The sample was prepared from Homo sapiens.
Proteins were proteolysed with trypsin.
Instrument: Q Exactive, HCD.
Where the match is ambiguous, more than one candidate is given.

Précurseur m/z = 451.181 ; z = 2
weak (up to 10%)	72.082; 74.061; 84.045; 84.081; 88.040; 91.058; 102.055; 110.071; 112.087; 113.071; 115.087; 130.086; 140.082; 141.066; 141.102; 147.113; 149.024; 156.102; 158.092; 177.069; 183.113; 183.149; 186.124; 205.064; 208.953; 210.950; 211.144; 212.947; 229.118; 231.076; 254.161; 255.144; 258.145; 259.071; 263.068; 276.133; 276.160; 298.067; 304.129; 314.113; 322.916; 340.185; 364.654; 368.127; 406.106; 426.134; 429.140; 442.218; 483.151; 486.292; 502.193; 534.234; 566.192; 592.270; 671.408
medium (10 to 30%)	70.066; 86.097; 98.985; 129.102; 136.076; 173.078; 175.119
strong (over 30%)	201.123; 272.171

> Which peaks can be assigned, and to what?
175.119 [y1 +R], 272.171 [y2 +P], 534.234 [y4 +M(ox)D], 205.064 [b2 +M(ox)G], 368.127 [b3 +Y], 158.092 [y1-NH3], 254.161 [y2-H2O], 255.144 [y2-NH3], 141.066 [b2-CH4SO], 304.129 [b3-CH4SO], 566.192 [b5-CH4SO], 177.069 [a2], 426.134 [internal YM(ox)D], 483.151 [internal GYM(ox)D], 70.066 [immonium P], 88.040 [immonium D], 112.087 [immonium R-NH3], 136.076 [immonium Y]

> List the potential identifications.
M(ox)GYM(ox)DPR
P(correct): 0.99

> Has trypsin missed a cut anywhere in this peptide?
No, none.